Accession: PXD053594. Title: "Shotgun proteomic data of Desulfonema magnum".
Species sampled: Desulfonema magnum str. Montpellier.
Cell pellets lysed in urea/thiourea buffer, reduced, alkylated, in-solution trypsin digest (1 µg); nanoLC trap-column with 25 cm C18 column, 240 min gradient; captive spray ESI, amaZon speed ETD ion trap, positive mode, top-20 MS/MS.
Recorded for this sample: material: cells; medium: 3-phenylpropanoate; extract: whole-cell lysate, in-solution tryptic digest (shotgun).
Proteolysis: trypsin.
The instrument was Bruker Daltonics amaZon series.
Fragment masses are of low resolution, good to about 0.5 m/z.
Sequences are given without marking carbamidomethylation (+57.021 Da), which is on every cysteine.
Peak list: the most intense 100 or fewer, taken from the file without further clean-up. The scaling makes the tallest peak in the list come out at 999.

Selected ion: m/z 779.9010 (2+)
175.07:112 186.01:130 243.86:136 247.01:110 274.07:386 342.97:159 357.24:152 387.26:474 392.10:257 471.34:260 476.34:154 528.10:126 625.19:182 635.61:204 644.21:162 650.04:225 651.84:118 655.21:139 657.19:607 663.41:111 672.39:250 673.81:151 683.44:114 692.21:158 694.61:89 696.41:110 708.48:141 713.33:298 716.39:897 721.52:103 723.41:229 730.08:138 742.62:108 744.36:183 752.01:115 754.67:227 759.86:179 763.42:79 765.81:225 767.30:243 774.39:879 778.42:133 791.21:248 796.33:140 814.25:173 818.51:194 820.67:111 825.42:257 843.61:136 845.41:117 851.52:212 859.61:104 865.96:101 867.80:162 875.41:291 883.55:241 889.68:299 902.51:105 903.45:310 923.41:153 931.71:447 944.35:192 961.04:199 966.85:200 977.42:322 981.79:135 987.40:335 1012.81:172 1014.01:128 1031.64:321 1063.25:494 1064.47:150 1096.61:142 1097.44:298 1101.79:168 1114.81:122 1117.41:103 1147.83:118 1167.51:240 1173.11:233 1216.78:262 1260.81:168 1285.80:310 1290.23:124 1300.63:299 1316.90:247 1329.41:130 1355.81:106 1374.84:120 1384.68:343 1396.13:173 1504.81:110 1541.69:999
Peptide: DQVNAEWTDLIVR
Assignment confidence: firm
Modifications: none
Chemical formula: C68H107N19O23
Theoretical neutral mass: 1557.7787 Da
Mass error: +5.6 ppm
Bonds covered: 8 of 12
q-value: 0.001
Species: Desulfonema magnum
Precursor neutral mass: 1557.787 Da
Order not shown by the fragments: D1-V3, N4-A5, D9-L10
Fragment annotation: 175.07: y1 | 274.07: y2 | 387.26: y3 | 716.39: y6 | 902.51: y7 | 1031.64: y8 | 1216.78: y10 | 342.97: b3 | 528.10: b5 | 657.19: b6 | 944.35: b8 | 1285.80: b11 | 1384.68: b12 | 825.42: b7-18